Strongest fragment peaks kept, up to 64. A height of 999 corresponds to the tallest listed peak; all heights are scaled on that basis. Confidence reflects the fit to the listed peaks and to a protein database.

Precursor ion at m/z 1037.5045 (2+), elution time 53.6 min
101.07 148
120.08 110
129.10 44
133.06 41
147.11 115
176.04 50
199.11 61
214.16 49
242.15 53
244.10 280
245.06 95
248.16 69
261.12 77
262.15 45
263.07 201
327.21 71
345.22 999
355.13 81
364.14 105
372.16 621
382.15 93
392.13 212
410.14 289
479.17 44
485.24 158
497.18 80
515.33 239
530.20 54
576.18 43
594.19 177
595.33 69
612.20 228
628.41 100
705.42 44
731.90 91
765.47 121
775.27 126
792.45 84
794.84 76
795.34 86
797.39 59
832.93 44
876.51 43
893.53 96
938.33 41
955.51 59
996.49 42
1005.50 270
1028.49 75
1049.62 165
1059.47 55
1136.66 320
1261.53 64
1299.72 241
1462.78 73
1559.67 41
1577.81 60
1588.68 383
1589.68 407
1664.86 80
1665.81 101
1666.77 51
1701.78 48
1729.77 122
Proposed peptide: (fo)-M(ox)SFSDYYSGVQHIGIPTK
Posterior probability: 55%
Alternative assignments: M(ox)S(fo)FSDYYSGVQHIGIPTK - 35%
Too few site-determining ions to place the modification firmly.
Peak identities, taking the likeliest candidate:
y3 345.22
y11 1136.66
b3 410.14
parent-CH4SO(2+) 1005.50
y12 1299.72
y5 515.33
b5 612.20
b3-H2O 392.13
b2 263.07
b5-H2O 594.19
y10 1049.62
immonium Q 101.07
b6 775.27
b15 1729.77
y7 765.47
y1 147.11
immonium F 120.08
y6 628.41
y8 893.53
b2-H2O 245.06
a3 382.15
y13(2+) 731.90
b4 497.18
y15 1664.86
parent-H2O(2+) 1028.49
y13 1462.78
y3-H2O 327.21
y2 248.16
internal-PT 199.11
y14 1577.81
b1 176.04
a15 1701.78
y15(2+) 832.93
y1-H2O 129.10
b4-H2O 479.17
y8-NH3 876.51
b13 1559.67
b7 938.33

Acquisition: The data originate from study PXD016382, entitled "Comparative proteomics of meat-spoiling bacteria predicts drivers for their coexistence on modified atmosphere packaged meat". Conditions of this sample: material: bacterial cells; medium: meat simulation medium; time: exponential growth phase. The protease here was trypsin. Precursors were fragmented using HCD; instrument: Q Exactive HF-X.